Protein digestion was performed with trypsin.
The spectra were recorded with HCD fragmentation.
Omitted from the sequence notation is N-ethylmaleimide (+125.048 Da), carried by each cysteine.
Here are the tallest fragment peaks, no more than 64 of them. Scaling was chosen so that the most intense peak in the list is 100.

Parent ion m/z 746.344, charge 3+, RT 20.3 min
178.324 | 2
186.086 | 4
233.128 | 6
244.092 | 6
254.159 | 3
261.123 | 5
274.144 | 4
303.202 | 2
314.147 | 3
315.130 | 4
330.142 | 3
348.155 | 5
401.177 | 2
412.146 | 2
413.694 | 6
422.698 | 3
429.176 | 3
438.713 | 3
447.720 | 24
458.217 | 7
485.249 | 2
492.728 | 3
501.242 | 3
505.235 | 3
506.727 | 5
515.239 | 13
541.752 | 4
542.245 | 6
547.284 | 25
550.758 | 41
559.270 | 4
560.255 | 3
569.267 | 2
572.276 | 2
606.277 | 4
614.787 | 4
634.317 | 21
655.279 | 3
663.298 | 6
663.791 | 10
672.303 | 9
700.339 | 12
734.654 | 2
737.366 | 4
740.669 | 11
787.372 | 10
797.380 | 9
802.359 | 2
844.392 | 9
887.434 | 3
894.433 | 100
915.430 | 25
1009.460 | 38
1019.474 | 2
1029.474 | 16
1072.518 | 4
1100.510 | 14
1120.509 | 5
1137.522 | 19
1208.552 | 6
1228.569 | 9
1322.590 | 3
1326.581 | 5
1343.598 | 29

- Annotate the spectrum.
  547.284	y5+
274.144	y5++
634.317	y6+
797.380	y7+
894.433	y8+
447.720	y8++
1009.460	y9+
505.235	y9++
1137.522	y10+
569.267	y10++
1208.552	y11+
1322.590	y12+
254.159	b2+
485.249	b5+
572.276	b6+
700.339	b7+
787.372	b8+
844.392	b9+
422.698	b9++
915.430	b10+
458.217	b10++
1029.474	b11+
515.239	b11++
1100.510	b12+
550.758	b12++
1228.569	b13+
614.787	b13++
1343.598	b14+
672.303	b14++
802.359	b16++
438.713	y8-H2O++
560.255	y10-H2O++
413.694	b9-H2O++
506.727	b11-NH3++
541.752	b12-H2O++
542.245	b12-NH3++
606.277	b13-NH3++
1326.581	b14-NH3+
663.298	b14-H2O++
663.791	b14-NH3++
887.434	a10+
1072.518	a12+
740.669	prec-NH3+++
186.086	internal AN
233.128	internal PY-CO
244.092	internal QD
261.123	internal PY
314.147	internal NAQ
315.130	internal AQD
330.142	internal SGAN
348.155	internal PYS
429.176	internal NAQD

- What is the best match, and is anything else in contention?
  RPSGSSQSGANAQDPYSPTSSR
Estimated confidence: 99%
Also possible: none found

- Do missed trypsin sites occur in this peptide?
  No, none.

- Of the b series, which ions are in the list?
  b2, b5, b6, b7, b8, b9, b10, b11, b12, b13, b14 and b16.

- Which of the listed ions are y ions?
  y5, y6, y7, y8, y9, y10, y11 and y12.